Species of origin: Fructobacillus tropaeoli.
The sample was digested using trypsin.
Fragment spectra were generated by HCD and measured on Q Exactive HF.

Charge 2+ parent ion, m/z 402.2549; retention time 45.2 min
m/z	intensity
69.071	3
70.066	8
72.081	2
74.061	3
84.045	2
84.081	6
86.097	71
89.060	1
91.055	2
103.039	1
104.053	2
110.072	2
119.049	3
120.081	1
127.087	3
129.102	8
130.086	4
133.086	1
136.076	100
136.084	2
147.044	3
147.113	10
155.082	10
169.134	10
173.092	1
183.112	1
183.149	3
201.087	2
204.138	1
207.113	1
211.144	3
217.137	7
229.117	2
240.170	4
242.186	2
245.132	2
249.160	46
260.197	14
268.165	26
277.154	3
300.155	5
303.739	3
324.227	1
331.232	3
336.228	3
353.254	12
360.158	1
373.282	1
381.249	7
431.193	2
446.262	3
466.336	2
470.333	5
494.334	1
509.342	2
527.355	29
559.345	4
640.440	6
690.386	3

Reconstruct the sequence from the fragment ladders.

The neutral mass is 802.495 Da for the 2+ precursor at m/z 402.2549.

y-ion series, C-terminus onward, starting at 19.018 (water plus a proton):
y1 147.113: +128.095 = K
y2 260.197: +113.084 = L/I
y3 373.282: +113.085 = L/I
y4 470.333: +97.051 = P
y5 527.355: +57.022 = G
y6 640.440: +113.085 = L/I
Gap from the last y ion to MH+: 163.06 = Y

It matches YIGPLLK, which is 802.495 Da by calculation. The steps do not tell L from I, so the letters chosen there are not shown by the ladders.

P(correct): 99%
Peak annotations:
ion	m/z
imm P	70.07
imm K-NH3	84.08
imm L/I	86.10
int GP-CO	127.09
y1-H2O+	129.10
y1-NH3+	130.09
imm Y	136.08
y1+	147.11
int GP	155.08
int PL-CO	183.15
int PL	211.14
y2-H2O+	242.19
a2+	249.16
y2+	260.20
int IGP	268.17
b2+	277.15
int PLL	324.23
y3+	373.28
int IGPL	381.25
y4+	470.33
y5+	527.36
y6+	640.44